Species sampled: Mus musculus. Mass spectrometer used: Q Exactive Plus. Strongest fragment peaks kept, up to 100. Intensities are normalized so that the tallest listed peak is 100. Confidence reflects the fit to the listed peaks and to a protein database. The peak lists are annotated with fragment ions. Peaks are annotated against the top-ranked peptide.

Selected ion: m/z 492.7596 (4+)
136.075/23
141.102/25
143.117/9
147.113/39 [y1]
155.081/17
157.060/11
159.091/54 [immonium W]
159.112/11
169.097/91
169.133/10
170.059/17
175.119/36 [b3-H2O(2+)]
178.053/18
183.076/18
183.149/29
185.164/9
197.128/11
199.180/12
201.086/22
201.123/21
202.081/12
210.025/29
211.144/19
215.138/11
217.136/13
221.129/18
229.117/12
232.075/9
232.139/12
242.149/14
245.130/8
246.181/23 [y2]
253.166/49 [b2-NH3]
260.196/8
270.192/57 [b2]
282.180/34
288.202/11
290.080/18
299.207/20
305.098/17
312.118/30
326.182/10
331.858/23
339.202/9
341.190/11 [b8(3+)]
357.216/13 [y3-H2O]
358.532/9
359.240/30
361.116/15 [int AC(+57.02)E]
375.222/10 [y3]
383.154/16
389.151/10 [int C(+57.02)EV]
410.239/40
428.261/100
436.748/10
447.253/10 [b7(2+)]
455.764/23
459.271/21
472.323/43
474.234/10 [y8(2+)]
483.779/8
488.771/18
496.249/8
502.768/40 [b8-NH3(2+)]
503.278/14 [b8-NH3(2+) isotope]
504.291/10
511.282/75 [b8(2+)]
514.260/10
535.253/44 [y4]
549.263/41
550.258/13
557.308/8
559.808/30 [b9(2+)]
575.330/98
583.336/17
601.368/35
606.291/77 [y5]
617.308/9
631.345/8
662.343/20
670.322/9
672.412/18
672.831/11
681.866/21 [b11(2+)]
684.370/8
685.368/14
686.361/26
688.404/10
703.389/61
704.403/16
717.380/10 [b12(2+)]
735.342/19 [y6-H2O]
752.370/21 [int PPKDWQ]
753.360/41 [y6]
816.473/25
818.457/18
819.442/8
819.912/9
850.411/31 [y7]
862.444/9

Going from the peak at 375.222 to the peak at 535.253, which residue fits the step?
The distance between the peaks is 160.031, which fits the residue mass of cysteine (C) with carbamidomethylation, 160.031.

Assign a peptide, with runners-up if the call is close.
IRPPKDWQPPFAC(+57.02)EVK (prob. 0.99)

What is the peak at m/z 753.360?
At m/z 753.360: y6, corresponding to the last 6 residues (FACEVK), charge 1+.